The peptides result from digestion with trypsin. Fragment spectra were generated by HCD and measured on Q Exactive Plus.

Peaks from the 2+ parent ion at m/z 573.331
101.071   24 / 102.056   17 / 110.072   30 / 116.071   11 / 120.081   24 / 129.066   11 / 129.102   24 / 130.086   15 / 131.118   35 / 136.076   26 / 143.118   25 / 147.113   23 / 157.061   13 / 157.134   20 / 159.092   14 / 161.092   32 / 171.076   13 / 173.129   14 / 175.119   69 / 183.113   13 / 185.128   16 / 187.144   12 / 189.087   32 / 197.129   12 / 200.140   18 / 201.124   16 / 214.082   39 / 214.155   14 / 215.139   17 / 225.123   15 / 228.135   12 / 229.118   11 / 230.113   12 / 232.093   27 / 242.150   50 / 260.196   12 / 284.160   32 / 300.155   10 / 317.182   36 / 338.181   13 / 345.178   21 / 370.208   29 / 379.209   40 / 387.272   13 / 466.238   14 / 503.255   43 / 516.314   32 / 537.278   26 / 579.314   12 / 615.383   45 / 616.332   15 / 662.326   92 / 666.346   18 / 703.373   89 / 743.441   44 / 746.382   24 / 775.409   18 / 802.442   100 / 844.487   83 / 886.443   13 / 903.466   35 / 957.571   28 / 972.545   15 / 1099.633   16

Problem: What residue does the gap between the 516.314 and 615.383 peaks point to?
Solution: Gap: 99.069 | Match: valine (V) | Residue mass: 99.068

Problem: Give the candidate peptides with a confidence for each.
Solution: TSLTQVEIVR
Confidence: 0.99
Alternatives: n/a

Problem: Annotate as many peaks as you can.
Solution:
- 175.119: y1 +R
- 387.272: y3 +IV
- 516.314: y4 +E
- 615.383: y5 +V
- 743.441: y6 +Q
- 844.487: y7 +T
- 957.571: y8 +L
- 189.087: b2 +TS
- 171.076: b2-H2O
- 284.160: b3-H2O
- 161.092: a2
- 101.071: immonium Q
- 102.056: immonium E
Likely interfering peptide: SSGIVSLGVGDR [z=2] - b3 232.093, b4 345.178, y5 503.255, y7 703.373, y8 802.442, y10 972.545